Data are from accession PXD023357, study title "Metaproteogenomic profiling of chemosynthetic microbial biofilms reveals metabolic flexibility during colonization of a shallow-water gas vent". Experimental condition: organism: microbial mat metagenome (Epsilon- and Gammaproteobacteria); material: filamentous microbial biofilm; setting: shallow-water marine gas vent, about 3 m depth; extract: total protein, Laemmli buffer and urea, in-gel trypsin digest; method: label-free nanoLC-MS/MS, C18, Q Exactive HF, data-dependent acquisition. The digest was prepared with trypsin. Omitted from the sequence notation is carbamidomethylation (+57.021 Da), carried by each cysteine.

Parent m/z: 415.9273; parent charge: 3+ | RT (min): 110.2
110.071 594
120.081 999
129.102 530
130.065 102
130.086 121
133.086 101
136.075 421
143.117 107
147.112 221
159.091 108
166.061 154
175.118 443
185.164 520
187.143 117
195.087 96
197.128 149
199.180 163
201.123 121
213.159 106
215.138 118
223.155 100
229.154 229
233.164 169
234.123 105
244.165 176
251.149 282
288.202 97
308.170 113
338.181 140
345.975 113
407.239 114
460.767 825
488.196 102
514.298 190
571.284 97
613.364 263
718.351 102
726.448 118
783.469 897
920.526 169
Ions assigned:
| m/z | ion |
|---|---|
| 110.071 | imm(H) |
| 185.164 | a2 |
| 195.087 | internal-HG |
| 213.159 | b2 |
| 223.155 | internal-IH-CO |
| 229.154 | y2 |
| 251.149 | internal-IH |
| 308.170 | internal-IHG |
| 407.239 | internal-VIHG |
| 460.767 | y8²⁺ |
| 514.298 | y4 |
| 613.364 | y5 |
| 726.448 | y6 |
| 783.469 | y7 |
| 920.526 | y8 |
Peptide call: LVIHGLVERPL
Confidence: 0.99
PTMs: none
Theoretical neutral mass: 1244.7605 Da
Intensity explained: 48%
Cleavages seen: 7 of 10
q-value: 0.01
Termini: one end was not made by the enzyme
Order taken from the database: L1-V2, E8-R9, P10-L11